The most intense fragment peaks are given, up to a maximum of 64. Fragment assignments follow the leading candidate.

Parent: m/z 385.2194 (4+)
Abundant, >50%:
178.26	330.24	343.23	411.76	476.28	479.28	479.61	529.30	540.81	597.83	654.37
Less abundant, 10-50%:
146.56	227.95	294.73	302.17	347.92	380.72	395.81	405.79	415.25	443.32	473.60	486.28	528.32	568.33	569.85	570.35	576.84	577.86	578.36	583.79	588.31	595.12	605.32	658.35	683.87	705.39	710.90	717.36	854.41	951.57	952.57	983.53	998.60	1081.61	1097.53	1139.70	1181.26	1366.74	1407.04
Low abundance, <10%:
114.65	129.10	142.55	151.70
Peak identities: {"588.31": "z5", "717.36": "z6", "854.41": "z7", "605.32": "z10(2+)", "473.60": "b11(3+)", "330.24": "c2", "443.32": "c3", "343.23": "c5(2+)", "411.76": "c6(2+)", "951.57": "c7", "476.28": "c7(2+)", "540.81": "c8(2+)", "597.83": "c9(2+)", "654.37": "c10(2+)", "479.28": "c11(3+)", "1366.74": "z11+H", "380.72": "precursor-H2O(4+)", "952.57": "c7 13C"}
Suggested sequence: RRLNKHEENLKT
Reliability: 0.99
Mods: none
Chemical formula: C64H112N24O20
Precursor mass error: +0.0 ppm
Matched intensity: 49%
Bond coverage: 9 of 11
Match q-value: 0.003
Source protein: Large ribosomal subunit protein uL29 (RPL35, P42766)
Taxon: Homo sapiens
Order not shown by the fragments: N4-K5

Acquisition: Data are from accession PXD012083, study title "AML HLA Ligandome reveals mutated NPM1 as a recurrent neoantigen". organism=Homo sapiens. Conditions of this sample: clinical group: acute myeloid leukemia; extract: HLA-bound peptides (immunoprecipitation). Was there a digestion step? No, the peptides were measured without protease treatment. The fragments were produced by EThcD.